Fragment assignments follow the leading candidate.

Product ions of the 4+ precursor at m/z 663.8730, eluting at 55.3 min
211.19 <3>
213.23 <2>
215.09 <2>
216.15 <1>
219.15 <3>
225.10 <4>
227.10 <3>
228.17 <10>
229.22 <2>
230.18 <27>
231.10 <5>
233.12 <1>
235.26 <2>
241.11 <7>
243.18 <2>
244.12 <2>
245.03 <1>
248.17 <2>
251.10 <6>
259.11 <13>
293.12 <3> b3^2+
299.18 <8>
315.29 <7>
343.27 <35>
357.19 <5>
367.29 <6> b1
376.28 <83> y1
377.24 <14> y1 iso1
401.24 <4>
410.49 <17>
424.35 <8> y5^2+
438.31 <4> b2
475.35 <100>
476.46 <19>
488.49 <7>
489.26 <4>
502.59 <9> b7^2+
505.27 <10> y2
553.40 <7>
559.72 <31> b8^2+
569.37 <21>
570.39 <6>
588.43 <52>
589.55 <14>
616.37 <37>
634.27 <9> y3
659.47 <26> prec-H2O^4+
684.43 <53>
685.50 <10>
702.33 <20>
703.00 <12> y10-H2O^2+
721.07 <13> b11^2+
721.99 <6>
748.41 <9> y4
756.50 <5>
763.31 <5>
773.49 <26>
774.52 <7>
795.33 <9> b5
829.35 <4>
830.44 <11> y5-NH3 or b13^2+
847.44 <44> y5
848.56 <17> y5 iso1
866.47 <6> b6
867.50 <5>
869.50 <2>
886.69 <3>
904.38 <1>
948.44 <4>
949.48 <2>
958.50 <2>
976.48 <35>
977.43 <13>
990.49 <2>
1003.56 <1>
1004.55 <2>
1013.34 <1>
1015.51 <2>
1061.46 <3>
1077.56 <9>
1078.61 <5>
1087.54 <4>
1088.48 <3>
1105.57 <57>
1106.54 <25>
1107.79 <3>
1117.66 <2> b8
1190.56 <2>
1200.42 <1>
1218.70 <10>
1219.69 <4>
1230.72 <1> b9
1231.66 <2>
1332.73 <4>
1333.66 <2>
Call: [TMT6plex]-HAFPLAHNLPLFAFVNEEK[TMT6plex] (confident)
Theoretical neutral mass: 2651.4630 Da; Error: -0.0 ppm; Matched intensity: 29%; Cleavages seen: 14 of 18; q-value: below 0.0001; Measured neutral mass: 2651.463 Da

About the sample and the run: Organism of origin: Mus musculus. The proteins were cleaved with trypsin. These spectra were measured on Orbitrap Eclipse. Fragment m/z values are accurate only to about 0.5.